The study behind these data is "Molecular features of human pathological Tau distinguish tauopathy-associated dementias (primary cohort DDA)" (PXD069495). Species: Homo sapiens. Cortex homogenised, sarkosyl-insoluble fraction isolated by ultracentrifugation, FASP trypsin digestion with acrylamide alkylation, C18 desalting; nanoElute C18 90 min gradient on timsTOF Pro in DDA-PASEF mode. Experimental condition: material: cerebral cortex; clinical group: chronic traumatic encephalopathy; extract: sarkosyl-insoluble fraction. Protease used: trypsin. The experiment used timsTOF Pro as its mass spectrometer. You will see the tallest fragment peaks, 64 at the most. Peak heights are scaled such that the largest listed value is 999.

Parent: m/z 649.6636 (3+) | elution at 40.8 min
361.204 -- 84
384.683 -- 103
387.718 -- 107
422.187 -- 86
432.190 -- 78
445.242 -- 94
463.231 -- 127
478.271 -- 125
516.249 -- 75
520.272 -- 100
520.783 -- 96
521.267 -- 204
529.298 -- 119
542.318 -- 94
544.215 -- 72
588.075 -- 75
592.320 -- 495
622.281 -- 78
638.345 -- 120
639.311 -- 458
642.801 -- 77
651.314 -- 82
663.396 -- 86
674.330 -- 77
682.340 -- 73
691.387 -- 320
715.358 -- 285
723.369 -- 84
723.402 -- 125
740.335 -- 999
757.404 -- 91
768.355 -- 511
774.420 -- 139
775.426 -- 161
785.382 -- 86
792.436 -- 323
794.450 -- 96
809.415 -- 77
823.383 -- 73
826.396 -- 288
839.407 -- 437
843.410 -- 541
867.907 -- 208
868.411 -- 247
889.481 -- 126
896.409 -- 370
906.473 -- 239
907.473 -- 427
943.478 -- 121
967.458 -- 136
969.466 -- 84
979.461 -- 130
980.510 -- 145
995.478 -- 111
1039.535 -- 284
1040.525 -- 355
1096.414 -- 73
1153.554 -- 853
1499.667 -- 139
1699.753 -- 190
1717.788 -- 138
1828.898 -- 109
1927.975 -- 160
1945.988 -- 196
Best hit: VLPPNTTQEQVYNAC(+71.04)AK
Probability correct: 90%
Other contenders: nothing close
Modifications: propionamide on C15; Theoretical neutral mass: 1945.9568 Da; Precursor error: +6.3 ppm; Explained intensity: 20%; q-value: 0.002; From protein: Kinesin heavy chain isoform 5C (KIF5C, O60282); Protein positions: 52-68; Measured neutral mass: 1945.969 Da; Order not fixed by the main ion series: V1-L2, P3-T7, Q8-E9, Y12-N13, A14-K17
What each peak is: y4 (463.231), b7 (723.402), y6 (740.335), y7 (839.407), y15++ (867.907), y15++ 13C (868.411), y8 (967.458), b9 (980.510), y15-NH3 (1717.788)